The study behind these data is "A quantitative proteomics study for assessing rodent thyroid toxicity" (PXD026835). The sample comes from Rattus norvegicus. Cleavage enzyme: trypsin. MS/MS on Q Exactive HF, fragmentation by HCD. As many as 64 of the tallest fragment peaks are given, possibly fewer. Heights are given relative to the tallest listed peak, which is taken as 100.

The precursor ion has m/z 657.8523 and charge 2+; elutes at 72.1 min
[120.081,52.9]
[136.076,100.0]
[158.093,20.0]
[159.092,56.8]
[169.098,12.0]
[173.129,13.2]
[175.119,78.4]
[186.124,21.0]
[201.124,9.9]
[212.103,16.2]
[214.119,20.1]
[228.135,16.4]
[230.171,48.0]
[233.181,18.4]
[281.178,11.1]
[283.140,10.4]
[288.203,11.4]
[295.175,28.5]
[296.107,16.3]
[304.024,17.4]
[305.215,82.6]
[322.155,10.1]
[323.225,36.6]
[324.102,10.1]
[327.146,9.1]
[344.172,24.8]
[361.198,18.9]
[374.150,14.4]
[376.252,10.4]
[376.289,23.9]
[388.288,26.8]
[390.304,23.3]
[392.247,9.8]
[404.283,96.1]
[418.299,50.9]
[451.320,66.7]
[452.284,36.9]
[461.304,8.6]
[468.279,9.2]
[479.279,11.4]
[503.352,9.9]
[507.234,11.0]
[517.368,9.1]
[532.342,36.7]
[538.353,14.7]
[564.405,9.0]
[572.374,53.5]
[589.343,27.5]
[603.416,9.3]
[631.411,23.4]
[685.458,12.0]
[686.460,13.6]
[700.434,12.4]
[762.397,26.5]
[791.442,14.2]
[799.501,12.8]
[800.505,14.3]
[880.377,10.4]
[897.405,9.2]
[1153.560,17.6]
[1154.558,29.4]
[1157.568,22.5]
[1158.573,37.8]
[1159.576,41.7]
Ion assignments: imm. Y 136.076, y1-NH3 158.093, imm. W 159.092, y1 175.119, whole tag 305.215, y2-NH3 344.172, y2 361.198, internal-NVC(cam) 374.150, a1 390.304, b1 418.299, y3-NH3 507.234, b2 532.342, a3 603.416, b3 631.411, b4 791.442, y6-NH3 880.377, y6 897.405
Matches:
1) (tmtpro)-INVC(cam)YWR	0.99
Elemental formula: C54[13C]7H92N14[15N]2O14S | Theoretical neutral mass: 1313.6875 Da | Precursor mass error: +1.9 ppm | Intensity explained: 36% | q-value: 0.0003 | Residues the ladder does not order: none